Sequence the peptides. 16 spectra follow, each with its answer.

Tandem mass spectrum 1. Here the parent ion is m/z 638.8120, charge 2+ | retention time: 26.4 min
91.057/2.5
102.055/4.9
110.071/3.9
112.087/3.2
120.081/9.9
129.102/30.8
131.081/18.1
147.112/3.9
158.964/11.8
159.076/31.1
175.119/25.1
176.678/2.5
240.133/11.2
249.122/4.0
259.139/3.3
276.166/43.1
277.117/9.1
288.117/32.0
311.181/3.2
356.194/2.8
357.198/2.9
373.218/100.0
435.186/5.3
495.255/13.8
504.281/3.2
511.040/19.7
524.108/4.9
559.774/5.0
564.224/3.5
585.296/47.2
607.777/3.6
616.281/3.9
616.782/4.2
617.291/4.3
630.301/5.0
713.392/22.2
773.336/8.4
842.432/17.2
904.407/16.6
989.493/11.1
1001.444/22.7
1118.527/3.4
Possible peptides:
1) SAEFEKPDPTR - almost certain, 99%
Residues the ladder does not order: S1-A2, P7-D8
Assignments: imm(E) 102.055, imm(R-17) 112.087, imm(F) 120.081, a(2) 131.081, b(2) 159.076, y(1) 175.119, int(EF-28) 249.122, y(2)-17 259.139, y(2) 276.166, int(EF) 277.117, b(3) 288.117, y(3)-17 356.194, y(6)^2 357.198, y(3) 373.218, b(4) 435.186, y(8)^2 495.255, y(9)^2 559.774, b(5) 564.224, y(5) 585.296, precursor-17^2 630.301, y(6) 713.392, y(7) 842.432, b(8) 904.407, y(8) 989.493, b(9) 1001.444, y(9) 1118.527

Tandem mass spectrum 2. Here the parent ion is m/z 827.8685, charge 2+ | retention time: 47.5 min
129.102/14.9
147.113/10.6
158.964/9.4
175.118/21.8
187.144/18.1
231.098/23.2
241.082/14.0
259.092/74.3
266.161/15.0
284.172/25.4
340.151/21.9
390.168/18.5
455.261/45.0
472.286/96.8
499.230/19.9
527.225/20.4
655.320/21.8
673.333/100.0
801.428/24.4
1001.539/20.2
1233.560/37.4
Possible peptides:
1) EEVC[Methylthio]M[Oxidation]SLKPEYHK - almost certain, 99%
Residues the ladder does not order: V3-M5, S6-L7, P9-Y11
Assignments: y(1)-18 129.102, y(1) 147.113, a(2) 231.098, b(2)-18 241.082, b(2) 259.092, y(2)-18 266.161, y(2) 284.172, b(3)-18 340.151, int(PEY) 390.168, int(PEYH) 527.225, y(5)-18 655.320, y(5) 673.333, y(6) 801.428, y(8) 1001.539

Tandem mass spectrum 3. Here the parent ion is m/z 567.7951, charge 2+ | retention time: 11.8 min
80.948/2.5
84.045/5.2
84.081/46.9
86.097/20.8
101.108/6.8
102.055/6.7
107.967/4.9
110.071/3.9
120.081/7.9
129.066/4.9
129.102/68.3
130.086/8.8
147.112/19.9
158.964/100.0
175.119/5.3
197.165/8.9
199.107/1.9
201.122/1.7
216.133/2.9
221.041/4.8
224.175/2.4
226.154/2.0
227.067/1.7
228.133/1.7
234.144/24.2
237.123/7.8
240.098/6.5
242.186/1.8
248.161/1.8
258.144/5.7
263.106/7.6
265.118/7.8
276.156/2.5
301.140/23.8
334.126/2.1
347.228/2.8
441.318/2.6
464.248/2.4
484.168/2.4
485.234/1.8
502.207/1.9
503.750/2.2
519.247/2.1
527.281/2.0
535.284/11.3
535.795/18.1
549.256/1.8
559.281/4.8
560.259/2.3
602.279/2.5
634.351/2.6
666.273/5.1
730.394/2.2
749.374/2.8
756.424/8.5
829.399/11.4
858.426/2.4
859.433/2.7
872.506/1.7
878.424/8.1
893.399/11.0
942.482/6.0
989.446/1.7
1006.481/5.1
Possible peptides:
1) KINIM[Oxidation]NEEK - almost certain, 99%
Residues the ladder does not order: N3-I4
Assignments: imm(E-18) 84.045, imm(K-17) 84.081, imm(L/I) 86.097, a(1) 101.108, imm(E) 102.055, y(1)-18 129.102, y(1)-17 130.086, y(1) 147.112, b(2)-18 224.175, b(4)-18^2 226.154, b(2) 242.186, y(2)-18 258.144, y(2) 276.156, y(4)-17 502.207, y(8)^2 503.750, y(4) 519.247, precursor-64^2 535.795, precursor-17^2 559.281, y(5)-64 602.279, y(5) 666.273, b(6) 730.394, y(7)-64 829.399, b(7) 859.433, y(7) 893.399, y(8)-17 989.446, y(8) 1006.481

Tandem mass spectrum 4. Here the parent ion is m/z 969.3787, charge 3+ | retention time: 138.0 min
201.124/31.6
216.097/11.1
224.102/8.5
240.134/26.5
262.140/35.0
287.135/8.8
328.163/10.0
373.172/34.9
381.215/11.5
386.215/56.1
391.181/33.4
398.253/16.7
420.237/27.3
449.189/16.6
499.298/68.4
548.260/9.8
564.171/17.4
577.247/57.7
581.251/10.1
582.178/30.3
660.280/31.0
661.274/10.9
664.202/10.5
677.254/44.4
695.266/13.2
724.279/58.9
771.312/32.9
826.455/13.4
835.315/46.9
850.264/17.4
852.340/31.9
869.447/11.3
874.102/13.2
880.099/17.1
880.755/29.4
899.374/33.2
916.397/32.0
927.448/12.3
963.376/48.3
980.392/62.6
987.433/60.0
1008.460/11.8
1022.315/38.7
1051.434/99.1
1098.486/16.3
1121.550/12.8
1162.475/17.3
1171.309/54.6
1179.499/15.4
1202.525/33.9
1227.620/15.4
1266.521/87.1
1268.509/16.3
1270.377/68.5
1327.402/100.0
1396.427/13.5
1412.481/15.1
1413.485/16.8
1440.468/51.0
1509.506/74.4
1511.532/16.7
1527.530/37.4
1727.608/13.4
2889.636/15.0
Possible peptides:
1) C[Methylthio]DDWFHGDC[Methylthio]VGLSLSQAQQM[Oxidation]GEEDK - almost certain, 99%
Residues the ladder does not order: C1-H6, G7-D8, G21-E22, D24-K25
Assignments: int(LS) 201.124, int(SQ) 216.097, y(2) 262.140, int(SQA) 287.135, int(QAQ) 328.163, y(3)-18 373.172, y(3) 391.181, y(5) 577.247, y(10)-18^2 581.251, y(6)-64 660.280, b(11)^2 664.202, y(6) 724.279, y(7)-17 835.315, b(6) 850.264, y(7) 852.340, y(8)-64 916.397, precursor-18^3 963.376, y(8) 980.392, y(9)-64 987.433, b(8) 1022.315, y(9) 1051.434, y(10)-17 1162.475, b(9) 1171.309, y(10) 1179.499, y(11)-64 1202.525, y(11) 1266.521, b(10) 1270.377, b(11) 1327.402, a(12) 1412.481, a(12)+i 1413.485, b(12) 1440.468, b(13)-18 1509.506, b(13) 1527.530, b(15) 1727.608

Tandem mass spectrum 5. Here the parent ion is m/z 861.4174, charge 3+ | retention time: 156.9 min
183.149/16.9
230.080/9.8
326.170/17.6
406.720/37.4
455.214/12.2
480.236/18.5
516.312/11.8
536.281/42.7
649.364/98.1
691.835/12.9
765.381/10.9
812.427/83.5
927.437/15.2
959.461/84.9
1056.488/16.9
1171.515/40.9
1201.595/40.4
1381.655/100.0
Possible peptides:
1) HGLEVIYM[Oxidation]IEPIDEYC[Methylthio]VQQLK - highly likely, 90%
Residues the ladder does not order: H1-V5, I9-E10, P11-I12, Y15-V17, Q18-K21
Assignments: int(PID) 326.170, b(7)^2 406.720, int(EPID) 455.214, b(8)^2 480.236, y(4) 516.312, b(5) 536.281, b(6) 649.364, b(7) 812.427, y(7) 927.437, b(8) 959.461, y(8) 1056.488, y(9) 1171.515, b(10) 1201.595, y(11) 1381.655

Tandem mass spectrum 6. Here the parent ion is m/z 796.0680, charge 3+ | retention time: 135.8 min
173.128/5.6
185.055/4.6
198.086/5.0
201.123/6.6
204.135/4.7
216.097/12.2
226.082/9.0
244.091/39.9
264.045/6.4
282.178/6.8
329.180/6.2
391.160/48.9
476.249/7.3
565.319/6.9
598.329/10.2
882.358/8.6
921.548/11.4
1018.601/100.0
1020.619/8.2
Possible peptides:
1) NEFVSLINC[Methylthio]SSQPPLISHGIGK - highly likely, 90%
Residues the ladder does not order: N1-E2, V4-Q12, P14-I16, S17-I20, G21-K22
Assignments: int(SL-28) 173.128, int(SL) 201.123, y(2) 204.135, a(2) 216.097, b(2)-18 226.082, b(2) 244.091, int(NC[Methylthio]) 264.045, b(3) 391.160, y(11)-17^2 565.319, y(6) 598.329, y(9) 921.548, y(10) 1018.601

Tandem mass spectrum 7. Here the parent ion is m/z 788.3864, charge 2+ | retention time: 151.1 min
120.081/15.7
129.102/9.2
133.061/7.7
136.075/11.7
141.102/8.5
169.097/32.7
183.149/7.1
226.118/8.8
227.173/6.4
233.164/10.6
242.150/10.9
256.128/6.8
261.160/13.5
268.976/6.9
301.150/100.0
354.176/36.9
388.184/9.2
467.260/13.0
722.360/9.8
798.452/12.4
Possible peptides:
1) LFAPQQILQC[Methylthio]SPAN - highly likely, 90%
Residues the ladder does not order: L1-F2, A3-I7, L8-C10, P12-A13
Assignments: imm(F) 120.081, y(1) 133.061, int(AP-28) 141.102, int(AP) 169.097, int(PQ) 226.118, a(2) 233.164, int(QI) 242.150, int(SPA) 256.128, b(2) 261.160, y(3) 301.150, int(PQQ) 354.176, y(4) 388.184, int(PQQI) 467.260, b(7) 798.452

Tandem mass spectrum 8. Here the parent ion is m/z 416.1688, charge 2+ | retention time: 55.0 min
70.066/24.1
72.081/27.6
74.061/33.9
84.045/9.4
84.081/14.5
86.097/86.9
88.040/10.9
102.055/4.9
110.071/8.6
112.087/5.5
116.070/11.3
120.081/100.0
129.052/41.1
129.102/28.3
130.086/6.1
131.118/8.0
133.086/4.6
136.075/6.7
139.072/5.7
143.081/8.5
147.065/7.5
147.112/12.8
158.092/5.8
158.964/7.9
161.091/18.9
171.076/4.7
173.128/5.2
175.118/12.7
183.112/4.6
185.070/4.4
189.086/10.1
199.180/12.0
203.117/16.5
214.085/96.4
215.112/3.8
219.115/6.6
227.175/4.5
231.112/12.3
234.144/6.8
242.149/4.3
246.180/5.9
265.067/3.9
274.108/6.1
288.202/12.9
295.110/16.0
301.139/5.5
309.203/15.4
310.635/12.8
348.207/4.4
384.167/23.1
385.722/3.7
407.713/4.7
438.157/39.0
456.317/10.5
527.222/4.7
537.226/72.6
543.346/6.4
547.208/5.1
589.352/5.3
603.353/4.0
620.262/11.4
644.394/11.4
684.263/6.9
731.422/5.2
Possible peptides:
1) FM[Oxidation]VGC[Methylthio]GR - almost certain, 99%
Residues the ladder does not order: G4-G6
Assignments: imm(V) 72.081, imm(R-17) 112.087, imm(F) 120.081, y(1)-17 158.092, y(1) 175.118, y(2)-17 215.112, b(2)-64 231.112, b(2) 295.110, precursor-64^2 384.167, y(4) 438.157, y(5) 537.226, y(6)-64 620.262, y(6) 684.263

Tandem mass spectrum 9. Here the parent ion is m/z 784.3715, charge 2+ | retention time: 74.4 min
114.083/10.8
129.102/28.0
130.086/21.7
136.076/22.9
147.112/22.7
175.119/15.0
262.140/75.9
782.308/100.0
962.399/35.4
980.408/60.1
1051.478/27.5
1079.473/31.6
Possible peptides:
1) RNQSFC[Methylthio]PTVNLDK - highly likely, 90%
Residues the ladder does not order: R1-C6, P7-T8, N10-L11
Assignments: y(1)-18 129.102, y(1)-17 130.086, y(1) 147.112, y(2) 262.140, b(6) 782.308, b(8)-18 962.399, b(8) 980.408, a(9) 1051.478, b(9) 1079.473

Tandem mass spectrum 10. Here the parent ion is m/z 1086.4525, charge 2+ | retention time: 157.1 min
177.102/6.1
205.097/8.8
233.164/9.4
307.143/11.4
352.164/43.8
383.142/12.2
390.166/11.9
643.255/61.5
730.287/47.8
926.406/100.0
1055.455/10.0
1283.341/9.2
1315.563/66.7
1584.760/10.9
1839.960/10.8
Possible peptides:
1) GFFIC[Methylthio]DQPYEPVSPYSC[Methylthio]K - highly likely, 90%
Residues the ladder does not order: G1-F2, I4-Q7, P8-Y9, P11-V12, P14-Y15, S16-K18
Assignments: a(2) 177.102, b(2) 205.097, b(3) 352.164, y(3) 383.142, int(PYE) 390.166, y(5) 643.255, y(6) 730.287, y(8) 926.406, y(9) 1055.455, y(11) 1315.563

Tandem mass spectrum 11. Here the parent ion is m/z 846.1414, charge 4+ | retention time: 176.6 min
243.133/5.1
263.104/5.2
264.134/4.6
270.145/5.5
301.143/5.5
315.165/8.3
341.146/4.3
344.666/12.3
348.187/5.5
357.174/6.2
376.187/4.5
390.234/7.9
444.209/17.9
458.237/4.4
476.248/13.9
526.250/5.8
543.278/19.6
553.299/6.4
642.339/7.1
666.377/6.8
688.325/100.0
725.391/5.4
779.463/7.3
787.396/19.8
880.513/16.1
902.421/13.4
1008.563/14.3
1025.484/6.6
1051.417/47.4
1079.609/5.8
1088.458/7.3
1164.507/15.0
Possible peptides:
1) SNLEVVDTSTFGPESNILENAIC[Methylthio]DVPDQNSK - highly likely, 90%
Residues the ladder does not order: S1-L3, D7-A21, P26-D27, N29-K31
Assignments: int(LE) 243.133, b(3) 315.165, int(PDQ) 341.146, y(6)^2 344.666, y(3) 348.187, int(NLE) 357.174, b(4) 444.209, y(4)-18 458.237, y(4) 476.248, b(5)-17 526.250, b(5) 543.278, b(6) 642.339, y(6) 688.325, y(7) 787.396, y(8) 902.421, y(9) 1051.417, y(10) 1164.507

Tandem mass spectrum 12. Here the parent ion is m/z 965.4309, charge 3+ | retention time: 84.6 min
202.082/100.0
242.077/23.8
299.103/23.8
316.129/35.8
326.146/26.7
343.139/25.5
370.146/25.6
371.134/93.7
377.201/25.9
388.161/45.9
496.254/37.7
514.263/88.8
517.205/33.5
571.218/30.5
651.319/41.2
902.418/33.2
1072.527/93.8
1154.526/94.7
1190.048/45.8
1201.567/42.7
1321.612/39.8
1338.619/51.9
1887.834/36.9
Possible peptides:
1) SNWEAGNTFTC[Methylthio]SVLHEGLHNHHTEK - highly likely, 90%
Residues the ladder does not order: S1-N2, A5-F9, T10-L14, G17-L18, H19-N20, T23-K25
Assignments: b(2) 202.082, int(WE) 316.129, b(3)-18 370.146, b(3)-17 371.134, y(3) 377.201, b(3) 388.161, y(4)-18 496.254, y(4) 514.263, b(4) 517.205, b(5)-17 571.218, y(5) 651.319, y(7) 902.418, y(9) 1072.527, y(10) 1201.567, y(11)-17 1321.612, y(11) 1338.619, y(16) 1887.834

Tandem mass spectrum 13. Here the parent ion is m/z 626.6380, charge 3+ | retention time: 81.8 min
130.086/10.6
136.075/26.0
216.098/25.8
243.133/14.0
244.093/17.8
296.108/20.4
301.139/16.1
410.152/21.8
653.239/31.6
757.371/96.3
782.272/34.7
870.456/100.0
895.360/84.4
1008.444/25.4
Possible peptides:
1) KLEEEQIILEDQNC[Methylthio]K - almost certain, 99%
Residues the ladder does not order: K1-Q6, D11-Q12, C14-K15
Assignments: y(1)-17 130.086, int(DQ-28) 216.098, int(LE) 243.133, int(DQ) 244.093, y(2) 296.108, y(3) 410.152, y(5) 653.239, b(6) 757.371, y(6) 782.272, b(7) 870.456, y(7) 895.360, y(8) 1008.444

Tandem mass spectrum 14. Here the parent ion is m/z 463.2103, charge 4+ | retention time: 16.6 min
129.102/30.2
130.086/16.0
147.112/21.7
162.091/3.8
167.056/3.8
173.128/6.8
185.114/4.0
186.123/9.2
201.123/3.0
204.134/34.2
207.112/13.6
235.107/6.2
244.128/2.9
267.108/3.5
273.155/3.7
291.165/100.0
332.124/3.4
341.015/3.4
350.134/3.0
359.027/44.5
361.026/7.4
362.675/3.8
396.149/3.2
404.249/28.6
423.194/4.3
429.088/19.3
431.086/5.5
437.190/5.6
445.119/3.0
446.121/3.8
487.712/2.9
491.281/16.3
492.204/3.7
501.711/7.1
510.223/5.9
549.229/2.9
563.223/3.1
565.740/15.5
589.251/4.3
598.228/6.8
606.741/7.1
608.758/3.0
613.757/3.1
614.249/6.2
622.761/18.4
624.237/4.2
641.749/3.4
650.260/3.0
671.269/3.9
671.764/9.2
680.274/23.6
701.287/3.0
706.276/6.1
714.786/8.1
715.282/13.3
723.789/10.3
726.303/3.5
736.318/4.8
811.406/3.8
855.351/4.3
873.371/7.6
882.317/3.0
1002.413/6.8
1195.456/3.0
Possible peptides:
1) FSDKEEHEQNDSISGK - almost certain, 99%
Residues the ladder does not order: F1-S2, K4-E6
Assignments: y(1)-18 129.102, y(1)-17 130.086, y(1) 147.112, int(SI-28) 173.128, y(2)-18 186.123, int(SI) 201.123, y(2) 204.134, a(2) 207.112, b(2) 235.107, int(DK) 244.128, int(EH) 267.108, y(3)-18 273.155, y(3) 291.165, b(3)-18 332.124, b(3) 350.134, int(EEH) 396.149, y(4) 404.249, b(7)^2 437.190, y(5) 491.281, b(8)^2 501.711, b(9)^2 565.740, b(10)-18^2 613.757, b(10)-17^2 614.249, b(10)^2 622.761, b(11)-18^2 671.269, b(11)-17^2 671.764, b(11)^2 680.274, b(12)-18^2 714.786, b(12)-17^2 715.282, b(12)^2 723.789, b(6) 736.318, b(7) 873.371, b(8) 1002.413

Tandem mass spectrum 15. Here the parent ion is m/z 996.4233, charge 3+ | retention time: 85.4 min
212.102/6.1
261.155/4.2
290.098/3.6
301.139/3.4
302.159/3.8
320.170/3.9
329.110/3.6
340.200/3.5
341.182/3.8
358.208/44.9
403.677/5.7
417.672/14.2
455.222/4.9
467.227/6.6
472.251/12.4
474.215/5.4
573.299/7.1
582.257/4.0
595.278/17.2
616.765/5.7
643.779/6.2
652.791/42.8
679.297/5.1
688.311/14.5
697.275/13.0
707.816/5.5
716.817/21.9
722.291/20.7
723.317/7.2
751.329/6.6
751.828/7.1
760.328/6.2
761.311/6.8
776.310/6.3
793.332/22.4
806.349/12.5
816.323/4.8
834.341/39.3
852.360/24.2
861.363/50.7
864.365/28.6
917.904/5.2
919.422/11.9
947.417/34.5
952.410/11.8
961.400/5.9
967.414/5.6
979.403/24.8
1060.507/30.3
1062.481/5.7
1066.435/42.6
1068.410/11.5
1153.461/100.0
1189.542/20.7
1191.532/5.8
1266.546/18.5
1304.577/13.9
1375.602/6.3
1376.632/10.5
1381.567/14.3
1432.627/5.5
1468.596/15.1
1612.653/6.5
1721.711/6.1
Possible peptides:
1) LSHEDDHILEDAGSSDISSDAAC[Methylthio]TNPNK - almost certain, 99%
Residues the ladder does not order: L1-E4, N27-K28
Assignments: int(NP) 212.102, y(2) 261.155, int(SSD) 290.098, b(3)-18 320.170, y(3)-18 340.200, y(3)-17 341.182, y(3) 358.208, b(7)^2 417.672, y(4)-17 455.222, b(4) 467.227, y(4) 472.251, b(8)^2 474.215, y(5) 573.299, b(5) 582.257, b(10)^2 595.278, b(11)-18^2 643.779, b(11)^2 652.791, b(12)-18^2 679.297, b(12)^2 688.311, b(6) 697.275, b(13)-18^2 707.816, b(13)^2 716.817, y(6) 722.291, b(14)-18^2 751.329, b(14)-18^2+i 751.828, b(14)^2 760.328, y(7)-17 776.310, y(7) 793.332, b(7)-18 816.323, b(7) 834.341, b(16)-18^2 852.360, b(16)^2 861.363, y(8) 864.365, b(17)^2 917.904, a(8) 919.422, b(8) 947.417, b(18)-18^2 952.410, y(9)-18 961.400, y(9) 979.403, b(9) 1060.507, y(10) 1066.435, y(11) 1153.461, b(10) 1189.542, y(12) 1266.546, b(11) 1304.577, b(12) 1375.602, y(13) 1381.567, b(13) 1432.627, y(14) 1468.596, y(16) 1612.653, b(16) 1721.711

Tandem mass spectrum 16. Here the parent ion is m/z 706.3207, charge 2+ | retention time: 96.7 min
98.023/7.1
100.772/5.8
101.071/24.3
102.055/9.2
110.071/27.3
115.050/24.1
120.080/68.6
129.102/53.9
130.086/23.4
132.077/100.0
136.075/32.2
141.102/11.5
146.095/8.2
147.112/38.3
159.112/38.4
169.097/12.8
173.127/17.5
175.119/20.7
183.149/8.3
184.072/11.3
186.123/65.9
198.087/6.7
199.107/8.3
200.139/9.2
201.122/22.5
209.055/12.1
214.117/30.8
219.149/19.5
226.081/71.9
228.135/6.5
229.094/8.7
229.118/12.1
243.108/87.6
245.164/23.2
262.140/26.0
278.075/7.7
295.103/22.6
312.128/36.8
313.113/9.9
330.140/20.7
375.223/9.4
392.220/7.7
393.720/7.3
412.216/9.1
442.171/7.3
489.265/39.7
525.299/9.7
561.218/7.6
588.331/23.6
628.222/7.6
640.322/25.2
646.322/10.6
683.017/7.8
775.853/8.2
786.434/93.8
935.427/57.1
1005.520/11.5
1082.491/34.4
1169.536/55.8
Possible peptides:
1) NQSFC[Methylthio]PTVNLDK - almost certain, 99%
Residues the ladder does not order: N1-Q2, P6-T7
Assignments: imm(Q) 101.071, imm(F) 120.080, y(1)-18 129.102, y(1)-17 130.086, y(1) 147.112, int(TV-28) 173.127, int(VN-28) 186.123, int(PT) 199.107, int(NL-28) 200.139, int(TV) 201.122, int(VN) 214.117, b(2)-17 226.081, int(NL) 228.135, int(LD) 229.118, b(2) 243.108, y(2) 262.140, b(3)-18 312.128, b(3)-17 313.113, b(3) 330.140, y(3) 375.223, y(7)^2 393.720, int(PTVN) 412.216, y(4) 489.265, int(PTVNL) 525.299, y(5) 588.331, y(7) 786.434, y(8) 935.427, y(9) 1082.491, y(10) 1169.536

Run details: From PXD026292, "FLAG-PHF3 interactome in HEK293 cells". The sample derives from Homo sapiens. The study identifies PHF3 as a reader of the phosphorylated RNA polymerase II C-terminal domain and a regulator of transcription and mRNA stability. This dataset maps the PHF3 interactome: FLAG-tagged PHF3 was transiently expressed in HEK293T cells and immunoprecipitated with anti-FLAG beads, with empty-vector immunoprecipitations as controls, across several independent experiments. Recorded for this sample: strain: HEK293T; material: cells (anti-FLAG immunoprecipitate); time: 48 h after transfection; extract: glycine eluate, trypsin digest. Digest: trypsin. Which instrument and fragmentation? Q Exactive and HCD.